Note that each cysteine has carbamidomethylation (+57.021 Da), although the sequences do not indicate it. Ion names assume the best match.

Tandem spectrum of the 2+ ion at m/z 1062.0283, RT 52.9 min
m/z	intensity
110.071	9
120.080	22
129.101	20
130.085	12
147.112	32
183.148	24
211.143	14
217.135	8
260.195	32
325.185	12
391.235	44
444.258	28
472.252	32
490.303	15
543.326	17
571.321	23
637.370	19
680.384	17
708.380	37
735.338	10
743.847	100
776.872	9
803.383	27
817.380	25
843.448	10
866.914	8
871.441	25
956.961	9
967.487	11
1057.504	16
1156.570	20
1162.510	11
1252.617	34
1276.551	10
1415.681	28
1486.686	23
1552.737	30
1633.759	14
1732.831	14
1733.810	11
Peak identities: {"y1 +K": 147.11, "y2 +L": 260.20, "y3 +M": 391.24, "y4 +V": 490.30, "y5 +F": 637.37, "y8 +TND": 967.49, "y11 +GEV": 1252.62, "y12 +Y": 1415.68, "y13 +H": 1552.74, "y13²⁺": 776.87, "y17²⁺": 956.96, "b2 +PL": 211.14, "b4 +GG": 325.19, "b5 +F": 472.25, "b6 +V": 571.32, "b7 +H": 708.38, "b8 +Y": 871.44, "b10 +GE": 1057.50, "b11 +V": 1156.57, "b14 +TND": 1486.69, "b14²⁺": 743.85, "b15 +F": 1633.76, "b15²⁺": 817.38, "b16 +V": 1732.83, "b16²⁺": 866.91, "y1-H2O": 129.10, "y1-NH3": 130.09, "b14-NH3²⁺": 735.34, "a2": 183.15, "a5": 444.26, "a6": 543.33, "a7": 680.38, "a8": 843.45, "Imm-H": 110.07, "Imm-F": 120.08}
Likeliest peptide: PLGGFVHYGEVTNDFVMLK
Estimated confidence: 99%
Precursor error: -6.5 ppm; Matched intensity: 92%; Bonds covered: 13 of 18; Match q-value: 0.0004; Organism: Homo sapiens; Specificity: one end was not made by the enzyme

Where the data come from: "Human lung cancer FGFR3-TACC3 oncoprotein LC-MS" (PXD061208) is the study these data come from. Sampled organism(s): Homo sapiens. The sample: strain: A549; material: cell lysate immunoprecipitate; extract: anti-FLAG immunoprecipitation. Cleavage enzyme: trypsin. Acquired on Orbitrap Exploris 480 with HCD.